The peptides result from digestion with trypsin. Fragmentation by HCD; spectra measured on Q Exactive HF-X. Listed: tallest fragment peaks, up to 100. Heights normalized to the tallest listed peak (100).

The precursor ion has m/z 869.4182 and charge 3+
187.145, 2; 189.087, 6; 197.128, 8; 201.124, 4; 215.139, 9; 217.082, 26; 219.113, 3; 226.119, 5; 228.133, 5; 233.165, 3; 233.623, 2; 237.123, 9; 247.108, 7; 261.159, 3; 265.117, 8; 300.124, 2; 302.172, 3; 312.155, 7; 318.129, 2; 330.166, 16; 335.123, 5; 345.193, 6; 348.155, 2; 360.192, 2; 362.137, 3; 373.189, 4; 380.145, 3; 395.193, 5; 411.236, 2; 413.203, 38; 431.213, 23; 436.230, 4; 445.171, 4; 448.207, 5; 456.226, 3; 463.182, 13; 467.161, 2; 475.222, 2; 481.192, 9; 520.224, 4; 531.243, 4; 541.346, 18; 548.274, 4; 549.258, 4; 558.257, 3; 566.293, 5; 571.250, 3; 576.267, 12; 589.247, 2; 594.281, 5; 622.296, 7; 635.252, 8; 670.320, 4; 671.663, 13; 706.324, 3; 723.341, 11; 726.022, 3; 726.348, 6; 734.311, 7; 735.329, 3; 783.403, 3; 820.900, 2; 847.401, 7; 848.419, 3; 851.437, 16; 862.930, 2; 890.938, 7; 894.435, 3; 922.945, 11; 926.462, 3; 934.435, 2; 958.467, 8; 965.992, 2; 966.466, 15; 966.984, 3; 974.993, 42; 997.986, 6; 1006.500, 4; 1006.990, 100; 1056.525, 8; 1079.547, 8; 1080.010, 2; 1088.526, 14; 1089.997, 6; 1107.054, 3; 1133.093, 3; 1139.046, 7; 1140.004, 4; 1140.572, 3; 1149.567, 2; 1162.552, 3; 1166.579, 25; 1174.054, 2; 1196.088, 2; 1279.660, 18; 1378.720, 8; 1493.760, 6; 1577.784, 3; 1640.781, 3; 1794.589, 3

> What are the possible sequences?
1. TDITYPAGFM(+15.99)DVISIDKTGENFR (high)

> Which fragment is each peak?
[(436.230, "y_3+"), (622.296, "y_5+"), (723.341, "y_6+"), (851.437, "y_7+"), (1079.547, "y_9+"), (1166.579, "y_10+"), (1279.660, "y_11+"), (1378.720, "y_12+"), (1493.760, "y_13+"), (820.900, "y_14++"), (894.435, "y_15++"), (922.945, "y_16++"), (958.467, "y_17++"), (1006.990, "y_18++"), (1088.526, "y_19++"), (1139.046, "y_20++"), (217.082, "b_2+"), (330.166, "b_3+"), (431.213, "b_4+"), (594.281, "b_5+"), (1640.781, "b_15+"), (475.222, "y_8-NH3++"), (926.462, "y_17-CH4SO++"), (974.993, "y_18-CH4SO++"), (997.986, "y_18-H2O++"), (1056.525, "y_19-CH4SO++"), (1080.010, "y_19-NH3++"), (1107.054, "y_20-CH4SO++"), (312.155, "b_3-H2O+"), (413.203, "b_4-H2O+"), (576.267, "b_5-H2O+"), (189.087, "a_2+"), (302.172, "a_3+"), (187.145, "IT-CO internal"), (197.128, "IT-H2O internal"), (201.124, "IS internal"), (215.139, "IT internal"), (226.119, "PAG internal"), (237.123, "TY-CO internal"), (247.108, "TY-H2O internal"), (265.117, "TY internal"), (362.137, "M(+15.99)DV internal"), (373.189, "PAGF internal"), (467.161, "GFM(+15.99)D internal"), (520.224, "PAGFM(+15.99) internal"), (635.252, "PAGFM(+15.99)D internal")]

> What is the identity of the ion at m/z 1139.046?
mz=1139.046; ion=y_20++; description=the last 20 residues (TYPAGFMDVISIDKTGENFR), charge 2+